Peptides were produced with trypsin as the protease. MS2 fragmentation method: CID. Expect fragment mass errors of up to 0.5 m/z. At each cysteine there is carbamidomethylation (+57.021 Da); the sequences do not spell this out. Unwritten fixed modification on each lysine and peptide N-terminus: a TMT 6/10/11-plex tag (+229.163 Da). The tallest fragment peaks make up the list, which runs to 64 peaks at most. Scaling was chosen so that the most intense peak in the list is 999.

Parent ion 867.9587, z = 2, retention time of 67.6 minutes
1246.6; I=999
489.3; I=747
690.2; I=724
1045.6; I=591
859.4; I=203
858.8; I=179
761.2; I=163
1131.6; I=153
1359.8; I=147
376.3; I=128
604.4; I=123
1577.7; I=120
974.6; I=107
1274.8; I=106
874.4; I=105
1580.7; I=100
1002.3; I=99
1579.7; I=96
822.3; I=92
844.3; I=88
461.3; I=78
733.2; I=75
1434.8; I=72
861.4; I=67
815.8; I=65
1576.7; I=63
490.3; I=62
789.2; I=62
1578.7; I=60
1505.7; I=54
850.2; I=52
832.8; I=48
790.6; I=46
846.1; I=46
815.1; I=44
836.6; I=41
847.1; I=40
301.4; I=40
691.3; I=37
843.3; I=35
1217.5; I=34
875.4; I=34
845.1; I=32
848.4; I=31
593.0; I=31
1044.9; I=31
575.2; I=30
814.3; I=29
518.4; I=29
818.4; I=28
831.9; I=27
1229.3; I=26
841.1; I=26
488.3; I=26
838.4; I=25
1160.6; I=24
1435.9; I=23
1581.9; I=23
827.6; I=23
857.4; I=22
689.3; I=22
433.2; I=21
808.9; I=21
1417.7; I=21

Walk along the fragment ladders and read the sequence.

The 2+ precursor ion, m/z 867.9587, has neutral mass 1733.903 Da.

The y series goes from the C-terminus, and its starting value is water plus a proton (19.018):
y1 376.3: +357.3 = K(+229.16)
y2 489.3: +113.0 = L/I
y3 604.4: +115.1 = D
y5 861.4: +257.0 = a gap that fits A + W, or C(+57.02) + P, or E + Q, or R + T (order open)
y6 974.6: +113.2 = L/I
y7 1045.6: +71.0 = A
y8 1160.6: +115.0 = D
y9 1217.5: +56.9 = G
y10 1274.8: +57.3 = G
y11 1434.8: +160.0 = C(+57.02)
From the last y ion to the whole peptide (MH+): 300.1 = A with the terminal +229.16

Beginning at a proton (1.007), read the b ions from the N-terminus:
b1 301.4: +300.4 = A with the terminal +229.16
b2 461.3: +159.9 = C(+57.02)
b3 518.4: +57.1 = G
b4 575.2: +56.8 = G
b5 690.2: +115.0 = D
b6 761.2: +71.0 = A
b7 874.4: +113.2 = L/I
b8 1002.3: +127.9 = Q
b9 1131.6: +129.3 = E
b10 1246.6: +115.0 = D
b11 1359.8: +113.2 = L/I
Last b ion to MH+ minus water: 357.1 = K(+229.16)

The spectrum is assigned to ACGGDAIQEDLK, calculated mass 1733.902 Da. The ladders do not distinguish L from I.

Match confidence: near certain
Assigned peaks: 301.4 [b1]; 376.3 [y1]; 433.2 [a2]; 461.3 [b2]; 489.3 [y2]; 518.4 [b3]; 575.2 [b4]; 604.4 [y3]; 690.2 [b5]; 691.3 [b5 isotope]; 761.2 [b6]; 844.3 [y5-NH3]; 845.1 [y5-NH3 isotope]; 858.8 [prec-H2O++]; 861.4 [y5]; 874.4 [b7]; 875.4 [b7 isotope]; 974.6 [y6]; 1002.3 [b8]; 1045.6 [y7]; 1131.6 [b9]; 1160.6 [y8]; 1217.5 [y9]; 1246.6 [b10]; 1274.8 [y10]; 1359.8 [b11]; 1417.7 [y11-NH3]; 1434.8 [y11]; 1435.9 [y11 isotope]